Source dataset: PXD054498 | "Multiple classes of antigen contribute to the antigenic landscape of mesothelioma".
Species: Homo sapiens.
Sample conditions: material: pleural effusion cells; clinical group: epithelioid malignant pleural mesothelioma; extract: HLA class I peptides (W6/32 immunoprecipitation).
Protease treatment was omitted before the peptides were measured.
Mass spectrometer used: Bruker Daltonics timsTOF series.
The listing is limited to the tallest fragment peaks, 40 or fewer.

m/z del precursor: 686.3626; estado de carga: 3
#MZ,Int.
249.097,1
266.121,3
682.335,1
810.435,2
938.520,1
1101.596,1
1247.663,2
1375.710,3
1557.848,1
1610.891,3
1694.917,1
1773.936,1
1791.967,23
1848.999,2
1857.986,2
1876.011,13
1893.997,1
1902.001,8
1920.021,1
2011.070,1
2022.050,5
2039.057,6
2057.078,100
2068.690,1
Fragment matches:
- 249.097: b2-NH3+
- 266.121: b2+
- 682.335: y6+
- 810.435: y7+
- 938.520: y8+
- 1101.596: y9+
- 1247.663: b10+
- 1557.848: y13+
- 1694.917: y14+
- 1773.936: y15-H2O+
- 1791.967: y15+
- 1857.986: b16-H2O+
- 1876.011: b16+
- 1902.001: y16-H2O+
- 1920.021: y16+
- 2057.078: parent+
Best hit: HQPHKVTQYKKGKDSLY
Confidence: 99%
Alternative assignments: none
PTMs: none
Theoretical neutral mass: 2056.0854 Da
Explained intensity: 88%
Backbone bonds with an ion: 9 of 16
Measured neutral mass: 2056.066 Da